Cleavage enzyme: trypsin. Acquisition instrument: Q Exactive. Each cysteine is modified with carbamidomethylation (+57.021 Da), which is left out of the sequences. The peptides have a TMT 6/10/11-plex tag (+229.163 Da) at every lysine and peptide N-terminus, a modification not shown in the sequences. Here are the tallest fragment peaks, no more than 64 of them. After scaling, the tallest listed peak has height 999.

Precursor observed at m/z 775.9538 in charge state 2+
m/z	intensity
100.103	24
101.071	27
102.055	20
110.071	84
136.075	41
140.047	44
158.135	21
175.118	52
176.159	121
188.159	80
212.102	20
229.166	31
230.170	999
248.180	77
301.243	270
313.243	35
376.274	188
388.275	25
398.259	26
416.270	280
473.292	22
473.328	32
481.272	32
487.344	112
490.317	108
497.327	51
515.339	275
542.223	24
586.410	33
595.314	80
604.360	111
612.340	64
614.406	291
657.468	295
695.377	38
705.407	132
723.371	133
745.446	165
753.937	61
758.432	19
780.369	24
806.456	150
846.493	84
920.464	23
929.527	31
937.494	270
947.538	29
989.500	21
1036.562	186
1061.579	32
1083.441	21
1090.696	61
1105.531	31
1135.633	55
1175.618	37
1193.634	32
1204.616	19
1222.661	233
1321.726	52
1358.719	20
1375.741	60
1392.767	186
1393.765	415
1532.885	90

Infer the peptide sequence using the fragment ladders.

With a charge of 2+, the precursor at m/z 775.9538 amounts to 1549.893 Da as a neutral molecule.

y ladder from the C-terminus, baseline water + proton = 19.018:
y1 376.274: +357.256 = K(+229.16)
y2 490.317: +114.043 = N
y3 604.360: +114.043 = N
y4 705.407: +101.047 = T
y5 806.456: +101.049 = T
y6 937.494: +131.038 = M
y7 1036.562: +99.068 = V
y8 1135.633: +99.071 = V
y9 1222.661: +87.028 = S
Beyond the last y ion, up to the whole peptide (MH+): 328.24 = V with the terminal +229.16

The b ions, taken from the N-terminus, build up from a proton (1.007):
b2 416.270: +415.263 = a gap that fits S + V, after taking off the terminal +229.16 (order open)
b3 515.339: +99.069 = V
b4 614.406: +99.067 = V
b5 745.446: +131.040 = M
b6 846.493: +101.047 = T
b7 947.538: +101.045 = T
b8 1061.579: +114.041 = N
b9 1175.618: +114.039 = N
Interval from the last b ion to the full peptide (MH+ less H2O): 357.27 = K(+229.16)

The peptide matched here is VSVVMTTNNK; its mass is calculated as 1549.890 Da.

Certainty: 99%
Fragment ions: 230.170 -> cleaved tag, 301.243 -> a1, 376.274 -> y1, 388.275 -> a2, 398.259 -> b2-H2O, 416.270 -> b2, 473.292 -> y2-NH3, 487.344 -> a3, 490.317 -> y2, 497.327 -> b3-H2O, 515.339 -> b3, 586.410 -> a4, 604.360 -> y3, 614.406 -> b4, 705.407 -> y4, 745.446 -> b5, 806.456 -> y5, 846.493 -> b6, 920.464 -> y6-NH3, 929.527 -> b7-H2O, 937.494 -> y6, 947.538 -> b7, 1036.562 -> y7, 1061.579 -> b8, 1135.633 -> y8, 1175.618 -> b9, 1222.661 -> y9